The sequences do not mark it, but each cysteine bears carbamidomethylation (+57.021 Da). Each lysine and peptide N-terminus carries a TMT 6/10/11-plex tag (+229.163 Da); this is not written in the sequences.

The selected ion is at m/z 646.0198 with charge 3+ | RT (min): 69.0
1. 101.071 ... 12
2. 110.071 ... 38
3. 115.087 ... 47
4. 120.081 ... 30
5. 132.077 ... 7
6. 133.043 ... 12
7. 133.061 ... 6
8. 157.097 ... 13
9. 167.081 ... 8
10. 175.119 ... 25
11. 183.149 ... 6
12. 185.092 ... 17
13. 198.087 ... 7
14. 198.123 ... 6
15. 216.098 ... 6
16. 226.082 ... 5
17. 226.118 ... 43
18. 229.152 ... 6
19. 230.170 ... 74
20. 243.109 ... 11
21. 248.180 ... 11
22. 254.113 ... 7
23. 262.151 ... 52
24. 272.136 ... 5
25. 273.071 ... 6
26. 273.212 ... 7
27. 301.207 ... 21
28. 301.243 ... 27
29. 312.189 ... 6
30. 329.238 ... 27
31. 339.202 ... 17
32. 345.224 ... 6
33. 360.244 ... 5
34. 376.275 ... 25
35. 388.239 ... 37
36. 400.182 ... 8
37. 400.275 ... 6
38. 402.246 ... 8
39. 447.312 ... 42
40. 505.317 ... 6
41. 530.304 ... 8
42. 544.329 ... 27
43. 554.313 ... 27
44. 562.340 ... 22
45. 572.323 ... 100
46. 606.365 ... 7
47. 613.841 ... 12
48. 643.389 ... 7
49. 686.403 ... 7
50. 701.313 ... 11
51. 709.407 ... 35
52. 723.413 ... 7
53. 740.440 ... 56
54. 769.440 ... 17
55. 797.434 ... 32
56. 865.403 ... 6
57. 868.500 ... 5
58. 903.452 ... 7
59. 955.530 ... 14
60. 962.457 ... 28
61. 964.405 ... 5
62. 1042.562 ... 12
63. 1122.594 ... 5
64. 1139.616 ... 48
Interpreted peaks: y1 +R (175.119) | y3 +IN (402.246) | y4 +Q (530.304) | y5 +L (643.389) | y6 +P (740.440) | y7 +Q (868.500) | y8 +S (955.530) | y9 +S (1042.562) | y10 +P (1139.616) | b1 +A (301.207) | b2 +S (388.239) | b4 +PS (572.323) | b6 +PQ (797.434) | y2-NH3 (272.136) | y6-NH3 (723.413) | y10-NH3 (1122.594) | b4-H2O (554.313) | a1 (273.212) | a2 (360.244) | a4 (544.329) | a6 (769.440) | QPL internal (339.202) | QPSS internal (400.182) | imm(Q) (101.071) | tag ion (230.170)
Proposed peptides:
1. ASPSPQPSSQPLQINR (0.99)
Mods: only the fixed ones
Chemical formula: C80[13C]4H139N24[15N]O27
Theoretical neutral mass: 1935.0377 Da
Precursor mass error: -0.1 ppm
Bonds covered: 12 of 15
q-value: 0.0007
Protein: Echinoderm microtubule-associated protein-like 4 (Eml4, Q3UMY5)
Organism: Mus musculus

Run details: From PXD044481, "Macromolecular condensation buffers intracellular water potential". This one is from Mus musculus. Sample conditions: material: primary lung fibroblasts; tmt channels: control, hypoosmotic, hyperosmotic, low temperature, high temperature (duplicates) mixed in one run. The peptides come from proteins digested with trypsin. Note that the data were acquired on Q Exactive with HCD fragmentation.